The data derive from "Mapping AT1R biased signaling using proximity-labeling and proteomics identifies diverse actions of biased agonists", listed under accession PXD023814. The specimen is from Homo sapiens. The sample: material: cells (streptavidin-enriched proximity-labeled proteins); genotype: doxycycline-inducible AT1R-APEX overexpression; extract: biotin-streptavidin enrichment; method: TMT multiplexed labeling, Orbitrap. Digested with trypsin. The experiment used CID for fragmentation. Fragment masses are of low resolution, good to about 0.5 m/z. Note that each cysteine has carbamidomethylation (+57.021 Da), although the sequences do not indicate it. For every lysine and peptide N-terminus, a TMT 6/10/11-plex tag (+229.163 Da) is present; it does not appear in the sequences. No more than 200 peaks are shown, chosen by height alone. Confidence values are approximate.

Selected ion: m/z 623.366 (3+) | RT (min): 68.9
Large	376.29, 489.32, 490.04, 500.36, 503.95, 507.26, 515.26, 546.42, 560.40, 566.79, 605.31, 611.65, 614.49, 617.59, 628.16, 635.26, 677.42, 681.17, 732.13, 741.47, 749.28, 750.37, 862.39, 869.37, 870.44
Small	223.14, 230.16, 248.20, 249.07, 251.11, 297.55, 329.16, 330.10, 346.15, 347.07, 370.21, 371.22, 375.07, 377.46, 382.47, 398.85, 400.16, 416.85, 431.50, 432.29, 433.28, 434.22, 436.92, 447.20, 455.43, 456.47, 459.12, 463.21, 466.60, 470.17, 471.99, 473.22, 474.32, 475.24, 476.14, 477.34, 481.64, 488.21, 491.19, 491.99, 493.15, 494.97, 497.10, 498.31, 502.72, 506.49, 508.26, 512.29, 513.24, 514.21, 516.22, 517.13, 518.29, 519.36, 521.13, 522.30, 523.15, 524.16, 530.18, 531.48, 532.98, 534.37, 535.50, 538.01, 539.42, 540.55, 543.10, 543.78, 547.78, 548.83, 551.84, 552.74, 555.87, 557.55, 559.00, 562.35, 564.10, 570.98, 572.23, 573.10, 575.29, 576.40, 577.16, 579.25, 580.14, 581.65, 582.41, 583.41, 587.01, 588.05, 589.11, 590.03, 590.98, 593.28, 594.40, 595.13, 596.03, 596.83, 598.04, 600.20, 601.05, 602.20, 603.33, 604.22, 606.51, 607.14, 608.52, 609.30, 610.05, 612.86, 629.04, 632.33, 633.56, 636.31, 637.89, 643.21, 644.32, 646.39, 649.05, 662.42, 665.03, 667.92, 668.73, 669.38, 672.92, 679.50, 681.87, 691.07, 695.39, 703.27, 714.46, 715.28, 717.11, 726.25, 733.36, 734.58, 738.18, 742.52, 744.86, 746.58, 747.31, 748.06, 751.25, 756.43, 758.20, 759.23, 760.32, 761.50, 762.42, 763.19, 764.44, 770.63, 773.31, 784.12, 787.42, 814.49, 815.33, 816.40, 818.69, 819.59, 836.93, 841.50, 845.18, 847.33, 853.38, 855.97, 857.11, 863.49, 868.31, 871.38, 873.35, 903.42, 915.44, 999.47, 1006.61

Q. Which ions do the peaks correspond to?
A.
| m/z | ion |
|---|---|
| 376.29 | y1 +K |
| 507.26 | y2 +M |
| 635.26 | y3 +Q |
| 749.28 | y4 +N |
| 862.39 | y5 +I |
| 999.47 | y6 +H |
| 500.36 | y6++ |
| 564.10 | y7++ +Q |
| 677.42 | y9++ +LL |
| 329.16 | b1 +V |
| 400.16 | b2 +A |
| 515.26 | b3 +D |
| 628.16 | b4 +L |
| 741.47 | b5 +L |
| 869.37 | b6 +Q |
| 503.95 | b7++ +H |
| 560.40 | b8++ +I |
| 681.17 | b10++ +NQ |
| 489.32 | y2-H2O |
| 494.97 | b7-H2O++ |
| 377.46 | y1 isotope |
| 508.26 | y2 isotope |
| 516.22 | b3 isotope |
| 629.04 | b4 isotope |
| 636.31 | y3 isotope |
| 742.52 | b5 isotope |
| 750.37 | y4 isotope |
| 863.49 | y5 isotope |
| 870.44 | b6 isotope |

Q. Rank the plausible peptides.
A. VADLLQHINQMK 99%

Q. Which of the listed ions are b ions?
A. b1, b2, b3, b4, b5, b6, b7, b8 and b10.